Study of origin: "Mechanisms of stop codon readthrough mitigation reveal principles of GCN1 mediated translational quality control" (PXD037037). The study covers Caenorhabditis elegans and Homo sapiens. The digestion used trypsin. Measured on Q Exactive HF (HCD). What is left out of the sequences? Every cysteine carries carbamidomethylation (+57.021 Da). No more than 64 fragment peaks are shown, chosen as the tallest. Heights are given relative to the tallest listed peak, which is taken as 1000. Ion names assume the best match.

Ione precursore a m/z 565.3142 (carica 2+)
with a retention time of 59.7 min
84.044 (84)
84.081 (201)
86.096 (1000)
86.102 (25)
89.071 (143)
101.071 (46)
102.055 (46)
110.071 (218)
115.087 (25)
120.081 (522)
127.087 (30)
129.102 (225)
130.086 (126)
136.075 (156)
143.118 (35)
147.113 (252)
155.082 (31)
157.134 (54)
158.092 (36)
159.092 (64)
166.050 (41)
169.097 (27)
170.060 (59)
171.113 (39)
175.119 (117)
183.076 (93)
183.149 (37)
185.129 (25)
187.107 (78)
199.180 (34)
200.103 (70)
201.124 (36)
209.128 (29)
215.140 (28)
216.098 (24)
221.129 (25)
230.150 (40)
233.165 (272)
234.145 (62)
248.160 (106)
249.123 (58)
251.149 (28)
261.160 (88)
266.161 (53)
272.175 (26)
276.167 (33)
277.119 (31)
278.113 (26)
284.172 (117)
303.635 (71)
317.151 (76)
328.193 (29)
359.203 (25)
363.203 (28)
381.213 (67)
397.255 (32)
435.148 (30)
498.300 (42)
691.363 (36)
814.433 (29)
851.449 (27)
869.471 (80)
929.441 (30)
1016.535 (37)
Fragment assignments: 84.044 is imm E-H2O, 84.081 is imm K-NH3, 86.096 is imm L/I, 102.055 is imm E, 110.071 is imm H, 120.081 is imm F, 129.102 is y1-H2O, 130.086 is y1-NH3, 147.113 is y1, 215.140 is int LT, 233.165 is a2, 249.123 is int FE-CO, 251.149 is int LH, 261.160 is b2, 266.161 is y2-H2O, 277.119 is int FE, 284.172 is y2, 397.255 is y3, 498.300 is y4, 869.471 is y7, 1016.535 is y8
Proposed peptides:
1. IFEELTLHK [0.99]
Mods: none; Molecular formula: C53H84N12O15; Calculated mass: 1128.6179 Da; Precursor mass error: -3.6 ppm; Intensity explained: 63%; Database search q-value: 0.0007; Organism: Homo sapiens; Measured neutral mass: 1128.614 Da; Order not fixed by the main ion series: E3-L5